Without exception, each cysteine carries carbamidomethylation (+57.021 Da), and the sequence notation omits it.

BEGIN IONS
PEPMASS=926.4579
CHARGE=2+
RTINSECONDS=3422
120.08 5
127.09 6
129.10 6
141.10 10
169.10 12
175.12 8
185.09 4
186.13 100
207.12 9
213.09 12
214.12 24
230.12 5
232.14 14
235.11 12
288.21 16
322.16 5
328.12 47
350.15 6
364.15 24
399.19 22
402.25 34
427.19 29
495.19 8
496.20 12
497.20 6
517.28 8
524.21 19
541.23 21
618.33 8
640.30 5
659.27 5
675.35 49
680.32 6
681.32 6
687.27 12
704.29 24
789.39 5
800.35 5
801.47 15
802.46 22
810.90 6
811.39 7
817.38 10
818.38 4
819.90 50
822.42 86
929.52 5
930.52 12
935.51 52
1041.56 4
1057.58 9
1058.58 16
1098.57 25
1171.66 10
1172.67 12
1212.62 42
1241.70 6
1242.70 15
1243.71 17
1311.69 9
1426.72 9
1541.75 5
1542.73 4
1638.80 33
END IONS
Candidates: {"NVPDDVNYIFGTDGLGR": 0.99}
PTMs: none | Chemical formula: C81H122N22O28 | Monoisotopic mass: 1850.8799 Da | Precursor mass error: +11.5 ppm | Intensity explained: 67% | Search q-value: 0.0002 | Protein match: ABC transporter permease (RAK27_07310, A0AAW9K214) | Residues: 104-120 | Species: Carnobacterium maltaromaticum | Order not shown by the fragments: N1-V2, G14-L15
Assigned peaks: 120.08 = imm F; 175.12 = y1; 185.09 = internal PD-CO; 186.13 = a2; 213.09 = internal PD; 214.12 = b2; 232.14 = y2; 328.12 = internal PDD; 402.25 = y4; 427.19 = internal VPDD; 517.28 = y5; 524.21 = b5-NH3; 541.23 = b5; 618.33 = y6; 640.30 = b6; 675.35 = y7; 704.29 = internal PDDVNY; 810.90 = y15-H2O 2+; 811.39 = y15-NH3 2+; 819.90 = y15 2+; 822.42 = y8; 935.51 = y9; 1098.57 = y10; 1212.62 = y11; 1311.69 = y12; 1426.72 = y13; 1541.75 = y14; 1638.80 = y15
Probable co-eluting peptide: SFEMIALQQPVTTDLR, charge 2, m/z 924.99; its peaks: 235.11 = b2; 288.21 = y2; 364.15 = b3; 495.19 = b4; 929.52 = y8; 1057.58 = y9; 1241.70 = y11

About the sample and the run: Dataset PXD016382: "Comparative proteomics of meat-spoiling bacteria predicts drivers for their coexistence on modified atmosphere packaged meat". Experimental condition: material: bacterial cells; medium: meat simulation medium; time: exponential growth phase. For digestion, trypsin was used. Peptides were fragmented with HCD and the spectra were recorded on Q Exactive HF-X.